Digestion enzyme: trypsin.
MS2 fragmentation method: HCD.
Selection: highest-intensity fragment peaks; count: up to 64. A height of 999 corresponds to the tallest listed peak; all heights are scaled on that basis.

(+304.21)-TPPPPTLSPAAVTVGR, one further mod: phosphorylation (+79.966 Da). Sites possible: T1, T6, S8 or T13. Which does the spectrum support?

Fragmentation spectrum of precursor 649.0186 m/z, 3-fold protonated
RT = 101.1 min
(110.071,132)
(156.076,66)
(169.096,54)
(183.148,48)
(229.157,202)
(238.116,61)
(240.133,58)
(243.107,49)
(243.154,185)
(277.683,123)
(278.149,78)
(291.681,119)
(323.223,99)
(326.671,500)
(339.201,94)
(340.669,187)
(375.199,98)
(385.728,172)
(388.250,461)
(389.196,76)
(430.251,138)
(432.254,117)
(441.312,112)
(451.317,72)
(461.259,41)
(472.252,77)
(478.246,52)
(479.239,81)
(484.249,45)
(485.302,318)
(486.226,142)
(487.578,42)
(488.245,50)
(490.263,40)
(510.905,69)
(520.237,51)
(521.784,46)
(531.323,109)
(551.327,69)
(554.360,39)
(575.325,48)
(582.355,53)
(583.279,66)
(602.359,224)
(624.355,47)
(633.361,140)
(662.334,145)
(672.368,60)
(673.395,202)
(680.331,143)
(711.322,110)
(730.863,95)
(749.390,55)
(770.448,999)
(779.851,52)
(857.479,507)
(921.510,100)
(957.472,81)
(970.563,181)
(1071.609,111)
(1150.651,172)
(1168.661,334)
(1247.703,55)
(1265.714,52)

Checked against b1 at 486.226, b3 at 680.331 and y12 at 1168.661: T1 fits, no fit for T6. y9 at 857.479, y10 at 970.563 and y12 at 1168.661 can be explained by T1 but not by S8. y8 at 770.448, y9 at 857.479 and y12 at 1168.661: consistent with T1, not with T13. site: T1 | peptide: (+304.21)-T(+79.97)PPPPTLSPAAVTVGR.

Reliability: 99%
Ion assignments: 169.096 -> internal PA; 240.133 -> internal PAA; 339.201 -> internal PAAV; 385.728 -> y8^2; 432.254 -> y4; 485.302 -> b2-H3PO4; 486.226 -> b1; 490.263 -> internal PPPPT; 531.323 -> y5; 582.355 -> b3-H3PO4; 583.279 -> b2; 602.359 -> y6; 624.355 -> y13-H2O^2; 633.361 -> y13^2; 673.395 -> y7; 680.331 -> b3; 770.448 -> y8; 857.479 -> y9; 957.472 -> b6-H2O; 970.563 -> y10; 1071.609 -> y11; 1150.651 -> y12-H2O; 1168.661 -> y12; 1247.703 -> y13-H2O; 1265.714 -> y13